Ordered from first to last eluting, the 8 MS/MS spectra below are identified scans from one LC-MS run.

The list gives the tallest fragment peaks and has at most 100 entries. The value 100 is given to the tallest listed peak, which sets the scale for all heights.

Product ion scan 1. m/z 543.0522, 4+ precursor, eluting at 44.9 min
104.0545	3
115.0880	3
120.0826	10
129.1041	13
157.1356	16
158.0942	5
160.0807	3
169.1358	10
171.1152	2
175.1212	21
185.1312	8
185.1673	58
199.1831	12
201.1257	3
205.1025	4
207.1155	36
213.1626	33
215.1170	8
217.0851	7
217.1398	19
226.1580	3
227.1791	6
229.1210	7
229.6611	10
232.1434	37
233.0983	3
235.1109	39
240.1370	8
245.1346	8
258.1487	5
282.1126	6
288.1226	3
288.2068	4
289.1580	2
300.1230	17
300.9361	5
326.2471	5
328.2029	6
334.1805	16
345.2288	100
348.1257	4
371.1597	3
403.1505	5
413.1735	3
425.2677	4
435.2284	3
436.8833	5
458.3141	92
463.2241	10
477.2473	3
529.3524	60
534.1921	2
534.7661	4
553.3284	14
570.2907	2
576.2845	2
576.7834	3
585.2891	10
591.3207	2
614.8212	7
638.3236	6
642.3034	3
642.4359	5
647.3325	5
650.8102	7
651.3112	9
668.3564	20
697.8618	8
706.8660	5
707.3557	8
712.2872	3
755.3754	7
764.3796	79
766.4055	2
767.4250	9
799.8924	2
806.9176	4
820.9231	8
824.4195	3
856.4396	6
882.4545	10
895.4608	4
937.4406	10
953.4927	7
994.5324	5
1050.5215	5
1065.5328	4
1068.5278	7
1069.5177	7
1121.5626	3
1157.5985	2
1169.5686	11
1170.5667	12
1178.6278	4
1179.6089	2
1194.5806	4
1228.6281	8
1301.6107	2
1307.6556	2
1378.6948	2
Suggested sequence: SFVEKPKPEDAPSDLAIIGR (99%)
Mods: none
Explained intensity: 64%
Order taken from the database: S1-F2, P6-D10, P12-S13
Assigned peaks: 120.08: immonium F, 157.14: int. LA-CO, 158.09: y1-NH3, 171.12: int. IG, 175.12: y1, 185.13: int. LA, 199.18: int. II-CO, 201.13: int. VE-CO, 207.12: a2, 215.12: y2-NH3, 226.16: int. KP, 227.18: int. II, 229.12: int. VE, 229.66: y4++, 232.14: y2, 235.11: b2, 240.14: int. EK-H2O, 258.15: int. EK, 282.11: int. PSD-H2O, 300.12: int. PSD, 328.20: y3-NH3, 334.18: b3, 345.23: y3, 371.16: int. DAPS, 413.17: int. PEDA, 435.23: a4, 458.31: y4, 463.22: b4, 529.35: y5, 591.32: b5, 614.82: b11++, 638.32: int. PKPEDA, 642.44: y6, 668.36: y13-H2O++, 697.86: b13-H2O++, 706.87: b13++, 755.38: b14-H2O++, 764.38: b14++, 820.92: b15++, 856.44: b16++, 1157.60: b10, 1228.63: b11

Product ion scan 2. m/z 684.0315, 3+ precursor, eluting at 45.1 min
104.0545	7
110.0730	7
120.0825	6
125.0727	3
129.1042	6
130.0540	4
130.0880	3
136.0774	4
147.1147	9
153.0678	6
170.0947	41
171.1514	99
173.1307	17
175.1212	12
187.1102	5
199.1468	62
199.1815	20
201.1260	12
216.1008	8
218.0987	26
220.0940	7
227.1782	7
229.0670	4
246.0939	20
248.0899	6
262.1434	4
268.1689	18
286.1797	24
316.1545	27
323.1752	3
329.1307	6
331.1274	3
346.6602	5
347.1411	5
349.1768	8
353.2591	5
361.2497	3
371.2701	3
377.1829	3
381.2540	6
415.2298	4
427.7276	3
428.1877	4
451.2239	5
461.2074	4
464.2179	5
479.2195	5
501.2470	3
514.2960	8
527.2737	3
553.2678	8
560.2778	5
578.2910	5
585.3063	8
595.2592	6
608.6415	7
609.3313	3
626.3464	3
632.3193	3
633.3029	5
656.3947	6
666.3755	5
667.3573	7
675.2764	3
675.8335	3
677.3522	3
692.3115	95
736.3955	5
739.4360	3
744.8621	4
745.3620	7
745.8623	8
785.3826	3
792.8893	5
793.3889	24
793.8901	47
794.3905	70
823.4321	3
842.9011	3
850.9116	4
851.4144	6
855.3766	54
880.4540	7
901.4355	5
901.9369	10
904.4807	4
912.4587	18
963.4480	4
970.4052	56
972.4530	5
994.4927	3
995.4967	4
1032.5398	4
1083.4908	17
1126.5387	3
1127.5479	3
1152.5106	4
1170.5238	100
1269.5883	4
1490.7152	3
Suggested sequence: ILPGDRVTVEM(+15.99)SPYDLTK (90%)
Mods: oxidation on M11
Explained intensity: 9%
Order taken from the database: P3-G4, D5-M11, P13-D15, L16-T17
Assigned peaks: 104.05: immonium M, 129.10: y1-H2O, 130.09: y1-NH3, 136.08: immonium Y, 147.11: y1, 199.18: a2, 227.18: b2, 353.26: a4, 361.25: y3, 381.25: b4, 608.64: y16+++, 736.40: y6, 823.43: y7, 880.45: y16-CH4SO++, 912.46: y16++
Probable second peptide in the scan: VVSLDYPMSSDR, 2+, precursor 684.84. Ions: 175.12: y1, 199.15: b2, 286.18: b3, 377.18: y3, 464.22: y4, 514.30: b5, 595.26: y5, 692.31: y6, 855.38: y7, 970.41: y8, 1083.49: y9, 1170.52: y10, 1269.59: y11

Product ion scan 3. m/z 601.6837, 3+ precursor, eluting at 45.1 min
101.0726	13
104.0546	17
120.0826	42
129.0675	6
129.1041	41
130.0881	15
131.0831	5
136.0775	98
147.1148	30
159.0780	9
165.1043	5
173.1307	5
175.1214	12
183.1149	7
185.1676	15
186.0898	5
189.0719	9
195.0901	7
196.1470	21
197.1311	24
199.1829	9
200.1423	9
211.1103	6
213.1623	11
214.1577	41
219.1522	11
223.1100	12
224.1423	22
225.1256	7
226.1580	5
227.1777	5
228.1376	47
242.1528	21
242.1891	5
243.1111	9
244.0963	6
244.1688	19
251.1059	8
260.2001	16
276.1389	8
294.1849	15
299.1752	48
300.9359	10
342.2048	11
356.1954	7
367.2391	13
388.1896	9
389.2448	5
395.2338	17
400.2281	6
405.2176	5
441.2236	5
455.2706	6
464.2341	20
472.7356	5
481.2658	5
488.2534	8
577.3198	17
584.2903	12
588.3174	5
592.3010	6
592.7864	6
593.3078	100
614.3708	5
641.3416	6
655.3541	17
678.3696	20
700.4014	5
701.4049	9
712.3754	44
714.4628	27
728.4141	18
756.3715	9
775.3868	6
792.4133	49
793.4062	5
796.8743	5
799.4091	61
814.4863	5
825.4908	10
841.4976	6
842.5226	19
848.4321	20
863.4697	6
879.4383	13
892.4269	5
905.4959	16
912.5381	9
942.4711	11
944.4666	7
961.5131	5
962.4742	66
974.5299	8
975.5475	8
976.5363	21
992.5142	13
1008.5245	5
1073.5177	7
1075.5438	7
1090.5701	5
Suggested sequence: IKNGAYSNLQLNQVIK (90%)
Mods: none
Explained intensity: 22%
Order taken from the database: I1-K2, N3-N8, L11-N12, Q13-V14
Assigned peaks: 101.07: immonium Q, 129.10: y1-H2O, 130.09: y1-NH3, 136.08: immonium Y, 147.11: y1, 242.19: b2, 243.11: int. NGA, 244.17: y4++, 260.20: y2, 356.20: int. NLQ, 455.27: int. LNQV, 481.27: b9++, 714.46: y6, 825.49: y7-NH3, 842.52: y7, 848.43: b8, 961.51: b9
Probable second peptide in the scan: LNALNTIAM(+15.99)AR, 2+, precursor 602.34. Ions: 175.12: y1, 228.14: b2, 299.18: b3, 464.23: y4, 577.32: y5, 678.37: y6, 792.41: y7, 905.50: y8, 976.54: y9

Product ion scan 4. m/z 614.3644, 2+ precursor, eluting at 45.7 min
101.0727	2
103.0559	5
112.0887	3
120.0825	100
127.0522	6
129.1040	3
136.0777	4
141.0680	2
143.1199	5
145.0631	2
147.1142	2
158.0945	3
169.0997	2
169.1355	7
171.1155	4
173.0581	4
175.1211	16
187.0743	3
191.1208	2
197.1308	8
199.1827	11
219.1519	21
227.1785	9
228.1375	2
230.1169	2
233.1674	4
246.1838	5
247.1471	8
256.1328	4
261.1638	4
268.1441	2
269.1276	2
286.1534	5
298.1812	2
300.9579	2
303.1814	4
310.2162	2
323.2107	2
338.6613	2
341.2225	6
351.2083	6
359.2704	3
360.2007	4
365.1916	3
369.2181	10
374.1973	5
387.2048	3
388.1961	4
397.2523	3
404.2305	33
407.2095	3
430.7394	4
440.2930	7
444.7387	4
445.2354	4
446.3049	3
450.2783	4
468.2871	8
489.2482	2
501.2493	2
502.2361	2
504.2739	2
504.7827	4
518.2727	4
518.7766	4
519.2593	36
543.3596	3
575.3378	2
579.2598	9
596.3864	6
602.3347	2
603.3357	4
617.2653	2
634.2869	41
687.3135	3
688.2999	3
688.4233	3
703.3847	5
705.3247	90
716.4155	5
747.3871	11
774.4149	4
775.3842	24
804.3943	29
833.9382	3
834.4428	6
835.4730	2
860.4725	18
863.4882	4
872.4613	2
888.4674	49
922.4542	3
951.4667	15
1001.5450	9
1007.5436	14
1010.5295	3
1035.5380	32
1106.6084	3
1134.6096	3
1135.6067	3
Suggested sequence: ILLNATLEGQR (90%)
Mods: none
Explained intensity: 15%
Order taken from the database: none
Assigned peaks: 101.07: immonium Q, 112.09: immonium R-NH3, 158.09: y1-NH3, 175.12: y1, 199.18: a2, 227.18: b2, 286.15: y2-NH3, 303.18: y2, 360.20: y3, 444.74: y8++, 489.25: y4, 602.33: y5, 703.38: y6, 774.41: y7, 888.47: y8, 1001.55: y9

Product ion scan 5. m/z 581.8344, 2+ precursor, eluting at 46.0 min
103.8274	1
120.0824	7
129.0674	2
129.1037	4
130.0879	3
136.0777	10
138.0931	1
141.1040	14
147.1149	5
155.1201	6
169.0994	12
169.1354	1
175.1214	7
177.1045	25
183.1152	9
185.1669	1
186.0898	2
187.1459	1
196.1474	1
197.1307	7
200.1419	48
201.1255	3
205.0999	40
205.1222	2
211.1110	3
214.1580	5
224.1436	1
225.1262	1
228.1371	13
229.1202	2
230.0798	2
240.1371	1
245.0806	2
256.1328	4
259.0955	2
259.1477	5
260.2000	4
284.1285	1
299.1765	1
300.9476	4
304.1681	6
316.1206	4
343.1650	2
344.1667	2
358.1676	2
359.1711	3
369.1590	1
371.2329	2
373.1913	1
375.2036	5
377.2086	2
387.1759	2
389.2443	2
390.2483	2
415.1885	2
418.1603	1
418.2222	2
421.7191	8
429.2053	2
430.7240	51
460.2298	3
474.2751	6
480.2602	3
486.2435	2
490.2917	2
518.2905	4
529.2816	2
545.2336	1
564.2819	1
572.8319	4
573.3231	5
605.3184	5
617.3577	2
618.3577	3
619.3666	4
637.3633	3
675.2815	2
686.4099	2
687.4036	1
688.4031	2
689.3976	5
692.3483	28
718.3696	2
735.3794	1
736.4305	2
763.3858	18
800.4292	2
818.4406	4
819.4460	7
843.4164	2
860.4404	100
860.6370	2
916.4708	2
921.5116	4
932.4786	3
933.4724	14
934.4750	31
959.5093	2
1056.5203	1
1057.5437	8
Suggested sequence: QIGQVFLTEK (90%)
Mods: none
Explained intensity: 8%
Order taken from the database: Q1-I2, T8-E9
Assigned peaks: 120.08: immonium F, 129.10: y1-H2O, 130.09: y1-NH3, 147.11: y1, 214.16: a2, 224.14: b2-H2O, 225.13: b2-NH3, 299.18: b3, 377.21: y3, 490.29: y4, 572.83: precursor-H2O++, 573.32: precursor-NH3++, 637.36: y5, 736.43: y6, 921.51: y8
Probable second peptide in the scan: GFVPASMVAER, 2+, precursor 582.31. Ions: 175.12: y1, 205.10: b2, 304.17: b3, 375.20: y3, 474.28: y4, 605.32: y5, 692.35: y6, 763.39: y7, 860.44: b9, 959.51: y9

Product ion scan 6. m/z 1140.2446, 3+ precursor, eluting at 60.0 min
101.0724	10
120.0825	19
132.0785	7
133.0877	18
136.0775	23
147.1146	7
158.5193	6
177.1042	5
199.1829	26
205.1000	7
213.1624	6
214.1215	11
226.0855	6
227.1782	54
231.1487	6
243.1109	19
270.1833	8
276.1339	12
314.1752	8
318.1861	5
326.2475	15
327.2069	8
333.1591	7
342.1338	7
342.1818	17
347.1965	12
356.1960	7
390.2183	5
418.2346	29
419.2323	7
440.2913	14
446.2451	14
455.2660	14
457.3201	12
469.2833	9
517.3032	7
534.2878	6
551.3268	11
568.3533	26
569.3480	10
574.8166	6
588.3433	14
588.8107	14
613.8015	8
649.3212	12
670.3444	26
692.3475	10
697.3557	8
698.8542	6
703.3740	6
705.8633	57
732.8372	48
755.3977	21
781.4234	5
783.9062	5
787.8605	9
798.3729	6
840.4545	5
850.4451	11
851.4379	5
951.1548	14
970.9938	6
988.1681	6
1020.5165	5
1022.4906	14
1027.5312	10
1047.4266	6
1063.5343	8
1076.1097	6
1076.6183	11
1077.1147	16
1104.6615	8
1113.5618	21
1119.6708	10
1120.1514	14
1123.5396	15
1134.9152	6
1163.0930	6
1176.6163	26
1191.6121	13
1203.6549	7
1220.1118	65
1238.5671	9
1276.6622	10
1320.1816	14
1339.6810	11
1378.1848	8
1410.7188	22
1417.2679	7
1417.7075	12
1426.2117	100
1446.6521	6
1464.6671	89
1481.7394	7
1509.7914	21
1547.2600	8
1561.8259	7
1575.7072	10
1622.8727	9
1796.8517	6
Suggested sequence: ALEIAQAHDNIYAVLGFQPEDTGDFDAVAAEK (90%)
Mods: none
Explained intensity: 43%
Order taken from the database: A1-E3, I4-N10, F17-Q18, P19-E20, G23-D24, A30-E31
Assigned peaks: 101.07: immonium Q, 120.08: immonium F, 136.08: immonium Y, 147.11: y1, 270.18: int. VLG, 314.18: b3, 318.19: int. LGF, 333.16: int. GFQ, 342.13: int. PED, 347.20: y3, 418.23: y4, 446.25: int. LGFQ, 517.30: y5, 588.34: y6, 588.81: b11++, 670.34: b12++, 697.36: b13-NH3++, 703.37: y7, 705.86: b13++, 732.84: y14++, 755.40: b14++, 787.86: y15-H2O++, 840.45: b16++, 850.45: y8, 1022.49: y10, 1063.53: b10, 1123.54: y11, 1176.62: b11, 1238.57: y12, 1339.68: b12, 1410.72: b13, 1446.65: y14-H2O, 1464.67: y14, 1509.79: b14, 1575.71: y15-NH3, 1622.87: b15
Probable second peptide in the scan: ILVNQPDSIGGVGDIYTDAMRPSLTLGTGSWGK, 3+, precursor 1140.26. Ions: 227.18: b2, 326.25: b3, 390.22: y3, 440.29: b4, 568.35: b5, 692.35: y7, 1203.65: y12, 1561.83: y15

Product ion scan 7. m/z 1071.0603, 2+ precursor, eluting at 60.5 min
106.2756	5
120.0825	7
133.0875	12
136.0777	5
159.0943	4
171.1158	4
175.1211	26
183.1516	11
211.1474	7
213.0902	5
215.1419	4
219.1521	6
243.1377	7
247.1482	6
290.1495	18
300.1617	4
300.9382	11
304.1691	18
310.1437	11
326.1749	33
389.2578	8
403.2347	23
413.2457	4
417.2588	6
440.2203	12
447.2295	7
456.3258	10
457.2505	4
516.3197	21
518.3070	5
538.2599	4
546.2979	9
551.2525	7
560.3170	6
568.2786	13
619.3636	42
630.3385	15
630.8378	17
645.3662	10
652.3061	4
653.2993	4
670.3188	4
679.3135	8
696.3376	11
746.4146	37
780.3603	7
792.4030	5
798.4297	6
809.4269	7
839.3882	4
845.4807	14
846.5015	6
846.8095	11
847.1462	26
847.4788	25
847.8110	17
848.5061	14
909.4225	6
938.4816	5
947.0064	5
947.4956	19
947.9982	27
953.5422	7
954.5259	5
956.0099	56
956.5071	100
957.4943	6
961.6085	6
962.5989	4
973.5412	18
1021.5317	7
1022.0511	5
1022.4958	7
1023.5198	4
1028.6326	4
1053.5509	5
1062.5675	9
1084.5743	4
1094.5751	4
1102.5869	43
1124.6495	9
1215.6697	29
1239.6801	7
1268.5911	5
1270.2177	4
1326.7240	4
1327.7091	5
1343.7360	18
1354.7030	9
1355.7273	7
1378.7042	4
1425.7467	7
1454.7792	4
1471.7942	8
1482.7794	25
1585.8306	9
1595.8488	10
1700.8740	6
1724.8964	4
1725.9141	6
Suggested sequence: ETPLDNQQIEQVTELLDR (90%)
Mods: none
Explained intensity: 55%
Order taken from the database: E1-T2, P3-L4
Assigned peaks: 175.12: y1, 183.15: int. PL-CO, 211.15: int. PL, 213.09: b2-H2O, 215.14: int. IE-CO, 243.14: int. IE, 290.15: y2, 300.16: a3, 310.14: b3-H2O, 326.17: int. PLD, 403.23: y3, 440.22: int. PLDN, 516.32: y4, 538.26: b5-H2O, 568.28: int. PLDNQ, 645.37: y5, 652.31: b6-H2O, 670.32: b6, 696.34: int. PLDNQQ, 746.41: y6, 780.36: b7-H2O, 845.48: y7, 947.01: y16-H2O++, 947.50: y16-NH3++, 948.00: y16-NH3++ 13C, 956.01: y16++, 956.51: y8-NH3, 973.54: y8, 1022.50: b9-NH3, 1084.57: y9-H2O, 1102.59: y9, 1215.67: y10, 1343.74: y11, 1454.78: y12-NH3, 1471.79: y12, 1585.83: y13, 1700.87: y14
Probable second peptide in the scan: VFGLELGADDYITKPFSLR, 2+, precursor 1071.08. Ions: 247.15: b2, 304.17: b3, 546.30: b5, 619.36: y5, 848.51: y7, 1239.68: y10, 1425.75: y12, 1482.78: y13, 1724.90: y15

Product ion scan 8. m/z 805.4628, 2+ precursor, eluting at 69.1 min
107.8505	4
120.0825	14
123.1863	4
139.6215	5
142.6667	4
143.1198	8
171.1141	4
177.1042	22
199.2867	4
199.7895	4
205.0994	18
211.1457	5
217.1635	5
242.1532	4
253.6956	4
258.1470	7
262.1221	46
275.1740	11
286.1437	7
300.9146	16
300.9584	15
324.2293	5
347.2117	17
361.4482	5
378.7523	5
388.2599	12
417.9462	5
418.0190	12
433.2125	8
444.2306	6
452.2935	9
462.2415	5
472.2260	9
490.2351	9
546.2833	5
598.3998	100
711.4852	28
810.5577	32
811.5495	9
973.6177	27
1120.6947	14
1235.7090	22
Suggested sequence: GFGLDFYVIPLLQK (99%)
Mods: none
Explained intensity: 77%
Order taken from the database: G1-F2, P10-L11, Q13-K14
Assigned peaks: 120.08: immonium F, 143.12: int. GL-CO, 171.11: int. GL, 177.10: a2, 205.10: b2, 211.15: int. IP, 242.15: int. LQ, 258.15: y2-NH3, 262.12: b3, 275.17: y2, 286.14: int. GLD, 324.23: int. IPL, 388.26: y3, 433.21: int. FGLD, 452.29: int. PLLQ, 462.24: a5, 472.23: b5-H2O, 490.24: b5, 598.40: y5, 711.49: y6, 810.56: y7, 973.62: y8, 1120.69: y9, 1235.71: y10

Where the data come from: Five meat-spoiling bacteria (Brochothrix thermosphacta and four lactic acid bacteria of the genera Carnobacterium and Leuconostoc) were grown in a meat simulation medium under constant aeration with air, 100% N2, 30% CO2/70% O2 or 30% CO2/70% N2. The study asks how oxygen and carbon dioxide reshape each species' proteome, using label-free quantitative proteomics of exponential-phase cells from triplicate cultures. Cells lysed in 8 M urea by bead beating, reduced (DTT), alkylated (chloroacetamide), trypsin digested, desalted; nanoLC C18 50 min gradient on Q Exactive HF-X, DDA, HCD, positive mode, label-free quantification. Conditions of this sample: material: bacterial cells; medium: meat simulation medium; time: exponential growth phase. Proteolysis was carried out with trypsin. Recorded with HCD fragmentation (instrument: Q Exactive HF-X).